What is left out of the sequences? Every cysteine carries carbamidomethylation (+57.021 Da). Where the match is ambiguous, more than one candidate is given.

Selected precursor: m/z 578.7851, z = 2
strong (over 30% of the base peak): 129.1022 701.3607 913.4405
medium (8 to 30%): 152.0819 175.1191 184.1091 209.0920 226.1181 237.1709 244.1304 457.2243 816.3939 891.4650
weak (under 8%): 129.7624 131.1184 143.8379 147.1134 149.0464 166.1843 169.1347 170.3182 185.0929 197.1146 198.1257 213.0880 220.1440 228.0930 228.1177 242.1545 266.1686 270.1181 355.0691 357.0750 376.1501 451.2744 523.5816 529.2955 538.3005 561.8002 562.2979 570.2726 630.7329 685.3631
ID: DKPDYSYLR
Confidence in the match: 0.99
Also possible: -
Molecular formula: C52H77N13O17
Calculated mass: 1155.5560 Da
Precursor mass error: -0.3 ppm
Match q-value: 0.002
Peak labels: 175.12 -> y1, 185.09 -> int PD-CO, 213.09 -> int PD, 226.12 -> b2-H2O, 244.13 -> b2, 376.15 -> int PDY, 451.27 -> y3, 457.22 -> y7 2+, 538.30 -> y4, 570.27 -> p-NH3 2+, 701.36 -> y5, 816.39 -> y6, 913.44 -> y7

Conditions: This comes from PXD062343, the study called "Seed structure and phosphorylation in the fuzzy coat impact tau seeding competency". This one is from Homo sapiens. Conditions of this sample: treatment: GSK3 beta + SAPK4 (MAPK13) + CK1 delta kinases. Digestion: trypsin. Which instrument and fragmentation? Orbitrap Exploris 480 and HCD.